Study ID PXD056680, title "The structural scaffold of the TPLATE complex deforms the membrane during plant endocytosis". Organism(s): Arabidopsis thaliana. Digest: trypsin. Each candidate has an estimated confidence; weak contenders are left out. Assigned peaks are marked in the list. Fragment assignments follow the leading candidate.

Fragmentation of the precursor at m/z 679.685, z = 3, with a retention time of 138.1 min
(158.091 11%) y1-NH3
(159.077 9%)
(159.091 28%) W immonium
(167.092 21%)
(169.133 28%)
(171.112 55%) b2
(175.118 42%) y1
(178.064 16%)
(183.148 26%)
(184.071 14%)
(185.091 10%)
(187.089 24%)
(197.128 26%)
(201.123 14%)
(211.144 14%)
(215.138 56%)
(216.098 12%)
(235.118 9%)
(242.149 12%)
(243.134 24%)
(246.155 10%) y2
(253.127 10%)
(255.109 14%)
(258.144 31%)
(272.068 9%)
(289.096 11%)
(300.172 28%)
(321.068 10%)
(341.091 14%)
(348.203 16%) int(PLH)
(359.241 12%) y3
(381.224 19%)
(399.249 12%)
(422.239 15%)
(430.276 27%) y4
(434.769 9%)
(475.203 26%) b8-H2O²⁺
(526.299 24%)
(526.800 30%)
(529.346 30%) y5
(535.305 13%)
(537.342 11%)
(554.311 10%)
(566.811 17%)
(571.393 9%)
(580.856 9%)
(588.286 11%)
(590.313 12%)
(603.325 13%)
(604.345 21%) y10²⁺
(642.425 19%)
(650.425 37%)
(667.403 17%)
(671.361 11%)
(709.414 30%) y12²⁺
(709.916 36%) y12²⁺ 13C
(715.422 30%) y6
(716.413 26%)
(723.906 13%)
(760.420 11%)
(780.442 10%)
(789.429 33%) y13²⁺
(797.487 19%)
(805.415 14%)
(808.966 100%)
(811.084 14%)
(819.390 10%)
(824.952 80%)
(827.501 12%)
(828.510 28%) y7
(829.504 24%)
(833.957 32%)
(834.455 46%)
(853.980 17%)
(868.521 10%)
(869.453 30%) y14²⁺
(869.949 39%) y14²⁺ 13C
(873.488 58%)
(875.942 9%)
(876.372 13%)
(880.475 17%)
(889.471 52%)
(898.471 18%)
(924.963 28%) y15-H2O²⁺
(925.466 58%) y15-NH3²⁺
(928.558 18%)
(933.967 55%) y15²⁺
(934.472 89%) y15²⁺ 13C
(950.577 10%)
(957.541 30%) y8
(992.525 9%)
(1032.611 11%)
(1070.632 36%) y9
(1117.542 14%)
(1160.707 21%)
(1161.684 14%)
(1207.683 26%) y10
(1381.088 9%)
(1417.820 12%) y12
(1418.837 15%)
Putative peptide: AVEC[+57.0215]C[+57.0215]PLHLELWVALAR
Match confidence: firm
Elemental formula: C91H145N25O24S2; Matched intensity: 36%; Bond coverage: 14 of 16; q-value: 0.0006; Observed mass: 2036.033 Da; Order not shown by the fragments: A1-V2, P6-L7